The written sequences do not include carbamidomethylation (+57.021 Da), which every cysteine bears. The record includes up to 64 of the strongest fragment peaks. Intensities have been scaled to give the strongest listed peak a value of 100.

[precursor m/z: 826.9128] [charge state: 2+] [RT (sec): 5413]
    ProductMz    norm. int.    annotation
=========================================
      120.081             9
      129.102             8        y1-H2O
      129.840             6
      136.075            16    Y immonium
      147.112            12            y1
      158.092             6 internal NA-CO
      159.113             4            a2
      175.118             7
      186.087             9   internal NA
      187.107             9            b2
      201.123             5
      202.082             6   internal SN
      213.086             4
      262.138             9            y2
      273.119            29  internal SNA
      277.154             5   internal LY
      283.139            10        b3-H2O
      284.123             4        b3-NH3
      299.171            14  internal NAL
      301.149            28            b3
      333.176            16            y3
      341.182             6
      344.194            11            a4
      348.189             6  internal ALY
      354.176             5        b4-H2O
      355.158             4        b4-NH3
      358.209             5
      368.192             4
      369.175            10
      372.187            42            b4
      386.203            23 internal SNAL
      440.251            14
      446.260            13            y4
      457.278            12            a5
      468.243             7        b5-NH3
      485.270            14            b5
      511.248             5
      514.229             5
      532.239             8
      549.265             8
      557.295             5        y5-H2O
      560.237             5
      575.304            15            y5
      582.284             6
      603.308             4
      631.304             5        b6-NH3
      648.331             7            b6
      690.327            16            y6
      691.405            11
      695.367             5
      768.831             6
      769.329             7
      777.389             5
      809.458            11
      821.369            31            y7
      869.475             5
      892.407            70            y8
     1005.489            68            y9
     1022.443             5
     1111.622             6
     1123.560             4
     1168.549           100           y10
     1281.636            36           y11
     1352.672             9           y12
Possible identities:
1. VSNALYLAMDELADK (99%)
PTMs: none | Formula: C72H117N17O25S | Precursor mass error: -1.0 ppm | Matched intensity: 80% | Bond coverage: 13 of 14 | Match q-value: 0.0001 | Precursor neutral mass: 1651.811 Da

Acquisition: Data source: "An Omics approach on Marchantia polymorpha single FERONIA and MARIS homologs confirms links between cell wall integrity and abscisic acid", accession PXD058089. The analysed material came from Marchantia polymorpha. Experimental condition: run type: fraction series; material: thallus with rhizoids; pooled conditions: Tak-1, Tak-2, Mpfer-1, Mpmri-1; extract: strong cation exchange fractionation; fraction: SCX fraction 6. Cleaved with trypsin. Fragmentation by HCD; spectra measured on Q Exactive Plus.